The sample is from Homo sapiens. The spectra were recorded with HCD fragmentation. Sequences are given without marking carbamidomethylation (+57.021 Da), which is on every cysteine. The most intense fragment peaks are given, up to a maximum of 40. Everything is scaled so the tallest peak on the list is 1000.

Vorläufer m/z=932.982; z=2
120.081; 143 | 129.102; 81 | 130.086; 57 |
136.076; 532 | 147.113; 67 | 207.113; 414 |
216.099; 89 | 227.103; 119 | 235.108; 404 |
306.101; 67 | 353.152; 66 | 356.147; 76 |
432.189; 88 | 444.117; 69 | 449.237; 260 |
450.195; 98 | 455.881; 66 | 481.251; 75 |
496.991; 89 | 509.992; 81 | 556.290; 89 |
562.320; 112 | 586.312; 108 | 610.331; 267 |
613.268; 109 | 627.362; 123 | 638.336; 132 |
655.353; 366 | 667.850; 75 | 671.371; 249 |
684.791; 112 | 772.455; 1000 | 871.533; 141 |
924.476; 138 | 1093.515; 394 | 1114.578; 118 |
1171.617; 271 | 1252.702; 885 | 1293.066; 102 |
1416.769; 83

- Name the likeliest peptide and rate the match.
  FSSQYPFHVPLLSSQK
How sure: 99%
Other contenders: nothing close

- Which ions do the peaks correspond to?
  147.11 is y1; 449.24 is y4; 562.32 is y5; 772.46 is y7; 871.53 is y8; 1252.70 is y11; 235.11 is b2; 450.20 is b4; 613.27 is b5; 1093.52 is b9; 129.10 is y1-H2O; 130.09 is y1-NH3; 432.19 is b4-H2O; 207.11 is a2; 924.48 is precursor-NH3^2+; 216.10 is int(SQ); 120.08 is imm F; 136.08 is imm Y

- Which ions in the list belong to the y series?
  y1, y4, y5, y7, y8 and y11.

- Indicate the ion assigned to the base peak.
  It is y7 at m/z 772.455: the last 7 residues (PLLSSQK), charge 1+.

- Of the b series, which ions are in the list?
  b2, b4, b5 and b9.